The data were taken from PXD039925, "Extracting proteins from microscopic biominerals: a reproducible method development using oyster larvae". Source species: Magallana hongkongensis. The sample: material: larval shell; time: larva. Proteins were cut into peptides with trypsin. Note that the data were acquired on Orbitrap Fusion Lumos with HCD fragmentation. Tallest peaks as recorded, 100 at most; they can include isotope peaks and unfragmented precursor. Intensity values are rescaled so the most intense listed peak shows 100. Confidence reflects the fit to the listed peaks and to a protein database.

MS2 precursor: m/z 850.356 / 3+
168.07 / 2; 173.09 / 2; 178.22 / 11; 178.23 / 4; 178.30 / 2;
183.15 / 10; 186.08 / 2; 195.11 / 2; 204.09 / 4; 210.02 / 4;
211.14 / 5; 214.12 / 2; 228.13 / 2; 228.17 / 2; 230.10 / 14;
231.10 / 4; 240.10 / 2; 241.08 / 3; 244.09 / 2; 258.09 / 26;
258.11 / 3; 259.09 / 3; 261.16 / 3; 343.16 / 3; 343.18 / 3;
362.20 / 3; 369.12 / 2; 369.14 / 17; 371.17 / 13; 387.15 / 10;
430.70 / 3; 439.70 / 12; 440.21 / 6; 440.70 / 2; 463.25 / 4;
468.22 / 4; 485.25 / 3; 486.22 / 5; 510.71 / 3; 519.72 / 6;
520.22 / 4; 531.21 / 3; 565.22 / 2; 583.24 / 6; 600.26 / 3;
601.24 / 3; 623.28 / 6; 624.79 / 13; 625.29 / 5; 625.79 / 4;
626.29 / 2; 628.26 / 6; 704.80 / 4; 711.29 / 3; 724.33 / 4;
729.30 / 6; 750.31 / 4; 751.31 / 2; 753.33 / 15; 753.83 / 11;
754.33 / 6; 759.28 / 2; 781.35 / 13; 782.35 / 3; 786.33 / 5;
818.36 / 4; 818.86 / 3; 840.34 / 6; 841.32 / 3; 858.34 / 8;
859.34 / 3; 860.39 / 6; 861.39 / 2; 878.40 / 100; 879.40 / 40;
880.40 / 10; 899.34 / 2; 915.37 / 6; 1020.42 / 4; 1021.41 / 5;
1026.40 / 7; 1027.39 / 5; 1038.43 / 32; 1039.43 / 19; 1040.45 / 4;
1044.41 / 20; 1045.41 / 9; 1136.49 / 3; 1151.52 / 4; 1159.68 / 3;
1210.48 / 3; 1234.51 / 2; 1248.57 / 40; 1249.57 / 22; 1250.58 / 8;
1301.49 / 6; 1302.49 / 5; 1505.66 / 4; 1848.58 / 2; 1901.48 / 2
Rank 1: EEQVDQEGEPC(cam)PLC(cam)PGTC(cam)TTGGK, firm
PTMs: carbamidomethylation on C11, carbamidomethylation on C14 and carbamidomethylation on C18
Share of listed intensity explained: 88%
Neutral mass: 2548.046 Da
Matched peaks:
  878.40 y9
  1248.57 y12
  879.40 y9 isotope
  1038.43 y10
  258.09 int PC(cam)
  1249.57 y12 isotope
  1044.41 b9
  1039.43 y10 isotope
  369.14 b3-H2O
  753.33 y14^2+
  230.10 int PC(cam)-CO
  371.17 int C(cam)PL
  624.79 y12^2+
  781.35 y8
  439.70 y9^2+
  753.83 y14^2+ isotope
  880.40 y9 2nd isotope
  387.15 b3
  183.15 int PL-CO
  1045.41 b9 isotope
  1250.58 y12 2nd isotope
  858.34 b7
  1026.40 b9-H2O
  1301.49 b11
  623.28 y6
  440.21 y9^2+ isotope
  860.39 y9-H2O
  729.30 b6
  519.72 y10^2+
  628.26 int PC(cam)PLC(cam)
  915.37 b8
  583.24 b5-H2O
  840.34 b7-H2O
  754.33 y14^2+ 2nd isotope
  211.14 int PL
  1021.41 y10-NH3
  625.29 y12^2+ isotope
  486.22 b4
  1027.39 b9-NH3
  1302.49 b11 isotope
  625.79 y12^2+ 2nd isotope
  724.33 y7
  520.22 y10^2+ isotope
  1505.66 y14
  704.80 y13^2+
  463.25 y5
  1151.52 y11
  1020.42 y10-H2O
  231.10 int PC(cam)-CO isotope
  468.22 int PC(cam)PL
  258.11 int EQ
  601.24 b5
  711.29 b6-H2O
  241.08 b2-H2O
  362.20 y4
  510.71 y10-H2O^2+
  782.35 y8 isotope
  859.34 b7 isotope
  841.32 b7-NH3
  343.16 int QVD
  531.21 int C(cam)PLC(cam)
  430.70 y9-H2O^2+
  261.16 y3
  259.09 int PC(cam) isotope
  626.29 int PLC(cam)PGT
  240.10 int EQ-H2O
  861.39 y9-H2O isotope
  244.09 int DQ
  228.13 int QV
  173.09 y4-NH3^2+